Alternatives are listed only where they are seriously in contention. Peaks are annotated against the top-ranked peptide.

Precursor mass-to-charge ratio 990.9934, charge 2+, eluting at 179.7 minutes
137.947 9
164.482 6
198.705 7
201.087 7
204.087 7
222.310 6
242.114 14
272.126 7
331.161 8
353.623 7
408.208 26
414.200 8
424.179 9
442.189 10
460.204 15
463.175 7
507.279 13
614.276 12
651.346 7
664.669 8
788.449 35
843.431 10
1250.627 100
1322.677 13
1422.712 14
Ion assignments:
201.087  int(AE)
242.114  b3-H2O
272.126  int(AAE)
331.161  b4
408.208  y4
442.189  b5-H2O
460.204  b5
507.279  y5
788.449  y8
1250.627  y12
1422.712  y14
Peptide: STAAEVTAPYSDPAIVSSSK [0.90]
Modifications: none; Chemical formula: C85H137N21O33; Calculated monoisotopic mass: 1979.9688 Da; Error: +1.8 ppm; Cleavages seen: 7 of 19; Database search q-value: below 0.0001; Measured neutral mass: 1979.972 Da

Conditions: Species: Trichoplax sp. H2. Experimental condition: material: whole animals. Enzyme: trypsin. Precursors were fragmented using HCD; instrument: Q Exactive.